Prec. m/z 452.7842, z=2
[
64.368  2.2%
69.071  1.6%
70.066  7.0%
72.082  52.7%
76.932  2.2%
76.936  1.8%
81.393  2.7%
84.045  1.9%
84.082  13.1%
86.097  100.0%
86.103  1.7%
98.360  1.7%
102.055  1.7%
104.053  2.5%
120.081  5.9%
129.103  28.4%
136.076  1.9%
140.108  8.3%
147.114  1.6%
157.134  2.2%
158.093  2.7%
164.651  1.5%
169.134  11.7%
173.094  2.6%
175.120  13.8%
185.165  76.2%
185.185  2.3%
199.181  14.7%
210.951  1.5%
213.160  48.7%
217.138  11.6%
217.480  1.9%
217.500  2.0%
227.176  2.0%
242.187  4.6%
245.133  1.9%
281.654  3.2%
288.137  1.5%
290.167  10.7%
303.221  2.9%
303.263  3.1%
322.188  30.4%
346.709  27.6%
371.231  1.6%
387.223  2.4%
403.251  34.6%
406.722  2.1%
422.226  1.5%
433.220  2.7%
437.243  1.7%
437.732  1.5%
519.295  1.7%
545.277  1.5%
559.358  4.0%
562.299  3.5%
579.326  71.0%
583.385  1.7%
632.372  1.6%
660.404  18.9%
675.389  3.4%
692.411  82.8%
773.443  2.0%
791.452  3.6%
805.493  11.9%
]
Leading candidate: VLIKEFR
Certainty: good, 90%
Alternatives: none
PTMs: none
Elemental formula: C43H73N11O10
Theoretical neutral mass: 903.5542 Da
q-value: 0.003
Taxon: Homo sapiens
Measured neutral mass: 903.554 Da
Residues the ladder does not order: K4-E5
Peak annotations: immonium V at 72.082, immonium E-H2O at 84.045, immonium K-NH3 at 84.082, immonium L/I at 86.097, immonium E at 102.055, immonium F at 120.081, y(1)-NH3 at 158.093, y(1) at 175.120, a(2) at 185.165, int LI-CO at 199.181, b(2) at 213.160, int LI at 227.176, int IK at 242.187, y(4)-NH3²⁺ at 281.654, y(4)²⁺ at 290.167, y(2) at 322.188, y(5)²⁺ at 346.709, int IKE at 371.231, y(6)²⁺ at 403.251, y(3)-H2O at 433.220, y(4)-NH3 at 562.299, y(4) at 579.326, b(5) at 583.385, y(5)-NH3 at 675.389, y(5) at 692.411, y(6) at 805.493

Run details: Origin (species): Homo sapiens. Sample details: strain: U2OS; material: cells (histone gel bands from total extract). The peptides result from digestion with trypsin. The mass spectrometer used was Q Exactive HF, with HCD as the fragmentation method.